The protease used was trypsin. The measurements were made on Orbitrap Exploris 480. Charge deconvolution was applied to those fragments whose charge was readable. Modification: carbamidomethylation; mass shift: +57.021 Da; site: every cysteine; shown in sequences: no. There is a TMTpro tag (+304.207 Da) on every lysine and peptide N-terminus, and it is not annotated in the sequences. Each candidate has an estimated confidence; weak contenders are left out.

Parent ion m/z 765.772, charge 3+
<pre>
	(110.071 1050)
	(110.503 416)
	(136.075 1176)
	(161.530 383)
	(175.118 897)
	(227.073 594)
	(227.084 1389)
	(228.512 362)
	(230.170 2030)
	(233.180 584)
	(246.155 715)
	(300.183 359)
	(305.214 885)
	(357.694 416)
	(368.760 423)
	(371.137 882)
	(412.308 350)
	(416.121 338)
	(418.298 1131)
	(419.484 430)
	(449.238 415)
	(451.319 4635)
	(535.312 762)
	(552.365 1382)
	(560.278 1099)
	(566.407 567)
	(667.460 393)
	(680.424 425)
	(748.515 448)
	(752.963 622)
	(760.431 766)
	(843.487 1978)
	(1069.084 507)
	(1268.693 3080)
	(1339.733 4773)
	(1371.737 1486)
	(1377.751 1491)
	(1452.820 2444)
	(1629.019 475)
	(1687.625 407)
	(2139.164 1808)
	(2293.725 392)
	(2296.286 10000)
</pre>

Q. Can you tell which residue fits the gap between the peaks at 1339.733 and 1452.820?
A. Measured gap 113.087 versus residue mass 113.084: a match to leucine or isoleucine (L/I).

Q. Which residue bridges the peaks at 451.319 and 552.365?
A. For a gap of 101.046, the match is threonine (T), with residue mass 101.048.

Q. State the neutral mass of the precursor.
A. The value is 2294.294 Da, the product of (m/z − 1.00728) and 3.

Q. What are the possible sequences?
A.
#1 SKDEAEALYQTK	99%

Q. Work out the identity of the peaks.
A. {"136.075": "imm(Y)", "305.214": "whole tag", "451.319": "y1", "552.365": "y2", "680.424": "y3", "843.487": "y4", "1268.693": "b6", "1339.733": "b7", "1452.820": "b8"}